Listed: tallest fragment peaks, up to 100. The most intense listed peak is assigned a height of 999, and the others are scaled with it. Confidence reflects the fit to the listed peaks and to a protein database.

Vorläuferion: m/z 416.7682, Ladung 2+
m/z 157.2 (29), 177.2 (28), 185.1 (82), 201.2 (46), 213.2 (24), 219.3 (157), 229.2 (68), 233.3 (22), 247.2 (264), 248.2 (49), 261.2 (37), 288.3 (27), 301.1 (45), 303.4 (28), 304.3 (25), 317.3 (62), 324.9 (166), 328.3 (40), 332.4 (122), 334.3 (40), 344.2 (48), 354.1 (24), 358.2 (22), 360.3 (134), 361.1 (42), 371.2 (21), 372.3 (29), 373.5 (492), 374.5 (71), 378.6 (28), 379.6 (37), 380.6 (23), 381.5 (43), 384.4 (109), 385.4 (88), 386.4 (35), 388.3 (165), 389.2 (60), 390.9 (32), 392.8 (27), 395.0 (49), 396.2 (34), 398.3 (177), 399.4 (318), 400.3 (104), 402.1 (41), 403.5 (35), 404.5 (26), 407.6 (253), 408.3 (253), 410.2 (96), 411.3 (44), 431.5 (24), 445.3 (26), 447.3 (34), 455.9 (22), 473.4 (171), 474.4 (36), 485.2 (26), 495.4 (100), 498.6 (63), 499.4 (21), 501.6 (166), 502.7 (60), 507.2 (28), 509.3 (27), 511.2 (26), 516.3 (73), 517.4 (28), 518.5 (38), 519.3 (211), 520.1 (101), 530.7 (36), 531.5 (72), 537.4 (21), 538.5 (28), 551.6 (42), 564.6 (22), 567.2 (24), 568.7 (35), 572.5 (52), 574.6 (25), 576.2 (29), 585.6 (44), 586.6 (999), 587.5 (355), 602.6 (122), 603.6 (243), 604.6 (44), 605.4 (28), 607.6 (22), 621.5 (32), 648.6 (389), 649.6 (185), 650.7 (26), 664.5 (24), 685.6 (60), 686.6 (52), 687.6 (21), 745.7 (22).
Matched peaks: y2 +NK at 261.2 | y5 +LLV at 586.6 | y6 +V at 685.6 | b2 +FV at 247.2 | b5 +LLV at 572.5 | b2-H2O at 229.2 | a2 at 219.3 | a3 at 332.4 | y3 or b3 at 360.3 | y4 or b4 at 473.4 | y5 13C at 587.5
Ranked matches:
1) FVLLVNK [0.80]
Observed mass: 831.522 Da

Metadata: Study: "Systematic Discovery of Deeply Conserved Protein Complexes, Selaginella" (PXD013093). Source species: Selaginella moellendorffii. Experimental condition: run type: fraction series; material: green tissue; extract: native protein extract, size exclusion chromatography; fraction: SEC fraction 06. Peptides were produced with trypsin as the protease. Spectra from Orbitrap Fusion Lumos. Fragment tolerance: 0.5 m/z.